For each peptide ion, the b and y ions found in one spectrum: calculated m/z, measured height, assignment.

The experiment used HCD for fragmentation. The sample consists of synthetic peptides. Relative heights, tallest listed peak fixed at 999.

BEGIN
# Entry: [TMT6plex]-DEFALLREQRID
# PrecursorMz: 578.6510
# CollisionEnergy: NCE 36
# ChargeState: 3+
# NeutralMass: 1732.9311
# m/z	norm. int.	assignment
134.045	113	y1
247.129	113	y2
345.197	258	b1
403.230	81	y3
408.720	48	y6 2+
465.262	64	y7 2+
474.240	483	b2
521.804	48	y8 2+
531.289	516	y4
537.811	290	b7 2+
602.332	403	b8 2+
621.308	548	b3
630.857	306	y10 2+
660.331	338	y5
666.361	338	b9 2+
692.345	999	b4
695.378	387	y11 2+
805.429	483	b5
918.513	48	b6
END

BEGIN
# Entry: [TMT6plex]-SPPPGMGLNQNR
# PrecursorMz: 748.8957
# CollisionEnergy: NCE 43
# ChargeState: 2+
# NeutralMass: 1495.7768
# m/z	norm. int.	assignment
175.119	300	y1
289.162	100	y2
317.202	999	b1
414.255	90	b2
417.220	90	y3
493.745	400	y9 2+
531.263	130	y4
542.272	509	y10 2+
590.798	80	y11 2+
644.347	70	y5
665.382	140	b5
701.369	260	y6
796.422	50	b6
832.409	150	y7
853.444	180	b7
889.431	390	y8
986.484	859	y9
1083.536	420	y10
1180.589	549	y11
END

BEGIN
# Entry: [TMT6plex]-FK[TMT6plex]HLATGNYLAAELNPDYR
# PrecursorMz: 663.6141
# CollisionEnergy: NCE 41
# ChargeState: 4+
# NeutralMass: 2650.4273
# m/z	norm. int.	assignment
175.119	150	y1
291.190	20	b3 3+
328.885	30	b4 3+
338.182	529	y2
352.564	30	b5 3+
377.239	20	b1
405.253	10	b7 3+
436.281	200	b3 2+
443.268	130	b8 3+
453.209	20	y3
492.823	150	b4 2+
497.622	40	b9 3+
528.342	160	b5 2+
550.262	110	y4
578.866	60	b6 2+
607.377	130	b7 2+
663.384	460	b14 3+
664.398	999	b8 2+
745.930	270	b9 2+
777.389	60	y6
802.472	70	b10 2+
837.990	50	b11 2+
906.432	60	y7
977.469	60	y8
1048.506	70	y9
END

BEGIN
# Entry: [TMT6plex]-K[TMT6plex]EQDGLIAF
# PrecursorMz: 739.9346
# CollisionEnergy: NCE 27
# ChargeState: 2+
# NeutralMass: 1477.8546
# m/z	norm. int.	assignment
166.086	20	y1
237.123	40	y2
350.207	10	y3
480.282	400	b4 2+
508.792	60	b5 2+
565.335	509	b6 2+
587.428	10	b1
621.877	999	b7 2+
657.395	789	b8 2+
716.471	10	b2
959.556	10	b4
1129.662	30	b6
END

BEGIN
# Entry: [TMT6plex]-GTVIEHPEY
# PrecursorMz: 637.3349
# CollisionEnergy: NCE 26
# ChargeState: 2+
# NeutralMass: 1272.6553
# m/z	norm. int.	assignment
311.124	30	y2
388.239	20	b2
408.177	999	y3
433.750	320	b6 2+
482.277	50	b7 2+
487.308	70	b3
545.235	60	y4
546.798	519	b8 2+
600.392	120	b4
674.278	20	y5
729.434	589	b5
866.493	879	b6
END